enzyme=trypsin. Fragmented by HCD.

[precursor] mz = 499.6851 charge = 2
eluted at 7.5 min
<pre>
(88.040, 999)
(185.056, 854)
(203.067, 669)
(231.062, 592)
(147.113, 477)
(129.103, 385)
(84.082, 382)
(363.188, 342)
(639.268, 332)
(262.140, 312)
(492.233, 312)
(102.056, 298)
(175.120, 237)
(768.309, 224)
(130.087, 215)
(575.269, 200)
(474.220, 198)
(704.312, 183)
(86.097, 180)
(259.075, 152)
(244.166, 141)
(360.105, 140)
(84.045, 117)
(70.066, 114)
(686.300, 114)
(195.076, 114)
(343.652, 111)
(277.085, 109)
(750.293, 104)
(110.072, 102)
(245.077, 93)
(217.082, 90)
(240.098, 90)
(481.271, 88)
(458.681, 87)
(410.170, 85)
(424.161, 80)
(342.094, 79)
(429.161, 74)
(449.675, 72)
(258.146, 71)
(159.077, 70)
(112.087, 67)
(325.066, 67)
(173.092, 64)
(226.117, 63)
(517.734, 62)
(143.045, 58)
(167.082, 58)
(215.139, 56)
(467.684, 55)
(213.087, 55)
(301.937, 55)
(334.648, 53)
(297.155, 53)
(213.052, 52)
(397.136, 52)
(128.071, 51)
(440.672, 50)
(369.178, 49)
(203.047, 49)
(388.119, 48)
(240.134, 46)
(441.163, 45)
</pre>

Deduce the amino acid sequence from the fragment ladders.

Neutral mass 997.356 Da (precursor m/z 499.6851, 2+).

The y ladder begins at 19.018 (water plus a proton) and is read from the C-terminus:
y1 147.113: +128.095 = K
y2 262.140: +115.027 = D
y3 363.188: +101.048 = T
y4 492.233: +129.045 = E
y5 639.268: +147.035 = M(+15.99)
y6 768.309: +129.041 = E
Taking the last y ion from MH+ leaves 230.05 = perhaps D + D

b ladder (N-terminus first), start = proton (1.007):
b2 231.062: +230.055 = perhaps D + D
b3 360.105: +129.043 = E

So far the sequence reads [230.055]EM[Oxidation]ETDK, with masses in place of the unread parts.

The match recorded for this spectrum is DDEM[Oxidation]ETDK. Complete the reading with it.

DD weighs 230.054, for the gap of 230.055.
The peptide's calculated mass is 997.355 Da.

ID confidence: 0.99
Explained peaks: imm(E-18) = 84.045; imm(K-17) = 84.082; a1 = 88.040; imm(E) = 102.056; y1-18 = 129.103; y1-17 = 130.087; y1 = 147.113; a2 = 203.067; b2-18 = 213.052; int(TD) = 217.082; b2 = 231.062; int(DE) = 245.077; int(EM[Oxidation]-18) = 259.075; y2 = 262.140; int(EM[Oxidation]) = 277.085; b3-18 = 342.094; b3 = 360.105; y3 = 363.188; prec-64^2 = 467.684; y4-18 = 474.220; y4 = 492.233; y5-64 = 575.269; y5 = 639.268; y6-64 = 704.312; y6-18 = 750.293; y6 = 768.309